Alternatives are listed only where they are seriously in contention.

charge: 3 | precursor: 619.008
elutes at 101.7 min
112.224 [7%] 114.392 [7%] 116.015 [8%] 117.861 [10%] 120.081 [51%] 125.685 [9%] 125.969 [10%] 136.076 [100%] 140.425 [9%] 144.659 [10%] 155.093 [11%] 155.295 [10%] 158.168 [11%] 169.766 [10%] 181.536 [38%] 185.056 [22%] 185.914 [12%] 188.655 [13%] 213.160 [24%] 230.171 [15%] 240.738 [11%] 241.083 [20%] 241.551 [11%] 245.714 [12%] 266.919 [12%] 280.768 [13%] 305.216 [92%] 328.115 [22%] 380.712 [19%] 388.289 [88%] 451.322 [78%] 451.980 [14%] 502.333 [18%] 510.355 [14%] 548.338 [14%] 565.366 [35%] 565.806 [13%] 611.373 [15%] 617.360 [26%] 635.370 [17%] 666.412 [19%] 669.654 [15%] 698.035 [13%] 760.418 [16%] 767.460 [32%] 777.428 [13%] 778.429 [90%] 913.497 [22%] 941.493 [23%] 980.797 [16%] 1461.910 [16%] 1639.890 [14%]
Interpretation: [+42.0106]-TDSK[+304.2071]YFTTNK[+304.2071] (99%)
Molecular formula: C71[13C]14H133N15[15N]4O26
Calculated mass: 1854.0020 Da
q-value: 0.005
From protein: AP-2 complex subunit beta (Ap2b1, Q9DBG3)
Residues: 2-11
Neutral mass: 1854.002 Da
Interpreted peaks: y1 at 451.322, y2 at 565.366, y3 at 666.412, y4 at 767.460, b4 at 778.429, b5 at 941.493, y2-NH3 at 548.338, b2-H2O at 241.083, b3-H2O at 328.115, b4-H2O at 760.418, b4-H2O^2 at 380.712, a5 at 913.497, int DSK[+304.2071]-H2O at 617.360, int DSK[+304.2071] at 635.370, imm F at 120.081, imm Y at 136.076, whole tag at 305.216

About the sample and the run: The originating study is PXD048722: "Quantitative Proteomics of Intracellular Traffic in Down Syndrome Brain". In terms of species, the sample is from Mus musculus. The study asks whether chronic fluoxetine treatment in young adulthood changes the synaptic proteome of the cerebral cortex in the Ts65Dn Down syndrome mouse model compared with euploid littermates. Male trisomic and euploid mice received fluoxetine or water from 28 to 88 days of age (4 per group), and synaptic fractions were compared by multiplexed quantitative proteomics. Conditions of this sample: strain: Ts65Dn x B6C3F1 offspring; material: cerebral cortex synaptic fraction; extract: Triton-insoluble synaptic fraction. The peptides result from digestion with trypsin. The experiment used Orbitrap Fusion as its mass spectrometer.